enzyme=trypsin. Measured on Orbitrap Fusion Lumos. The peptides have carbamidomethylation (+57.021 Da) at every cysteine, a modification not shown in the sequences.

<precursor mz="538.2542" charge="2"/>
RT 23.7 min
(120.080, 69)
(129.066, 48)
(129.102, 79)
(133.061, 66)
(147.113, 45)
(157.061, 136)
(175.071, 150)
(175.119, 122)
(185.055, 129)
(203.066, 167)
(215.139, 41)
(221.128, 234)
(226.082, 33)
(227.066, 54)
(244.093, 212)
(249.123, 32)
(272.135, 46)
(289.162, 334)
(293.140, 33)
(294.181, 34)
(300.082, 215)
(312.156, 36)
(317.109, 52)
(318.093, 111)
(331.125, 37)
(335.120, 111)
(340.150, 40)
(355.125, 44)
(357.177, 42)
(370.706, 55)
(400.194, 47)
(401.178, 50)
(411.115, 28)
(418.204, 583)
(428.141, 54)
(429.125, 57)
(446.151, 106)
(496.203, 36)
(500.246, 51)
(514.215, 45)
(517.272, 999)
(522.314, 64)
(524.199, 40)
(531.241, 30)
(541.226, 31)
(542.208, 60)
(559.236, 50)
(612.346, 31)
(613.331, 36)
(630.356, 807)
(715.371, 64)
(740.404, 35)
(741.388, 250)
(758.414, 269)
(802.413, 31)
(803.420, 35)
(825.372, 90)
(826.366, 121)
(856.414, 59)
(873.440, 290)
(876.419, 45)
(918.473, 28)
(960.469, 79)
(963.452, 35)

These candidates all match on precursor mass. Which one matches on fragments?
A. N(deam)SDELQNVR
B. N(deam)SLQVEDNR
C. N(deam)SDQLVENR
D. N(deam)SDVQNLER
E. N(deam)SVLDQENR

C, namely N(deam)SDQLVENR. How many b and y ions match? 6 for A, 5 for B, 12 for C, 6 for D and 6 for E.

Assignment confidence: high, 99%
Explained peaks:
175.12: y1+
289.16: y2+
418.20: y3+
517.27: y4+
630.36: y5+
758.41: y6+
873.44: y7+
960.47: y8+
203.07: b2+
318.09: b3+
446.15: b4+
559.24: b5+
272.14: y2-NH3+
400.19: y3-H2O+
401.18: y3-NH3+
500.25: y4-NH3+
612.35: y5-H2O+
613.33: y5-NH3+
740.40: y6-H2O+
741.39: y6-NH3+
370.71: y6-H2O++
856.41: y7-NH3+
185.06: b2-H2O+
300.08: b3-H2O+
428.14: b4-H2O+
429.13: b4-NH3+
541.23: b5-H2O+
542.21: b5-NH3+
175.07: a2+
531.24: a5+
244.09: internal-DQ
331.13: internal-SDQ
357.18: internal-DQL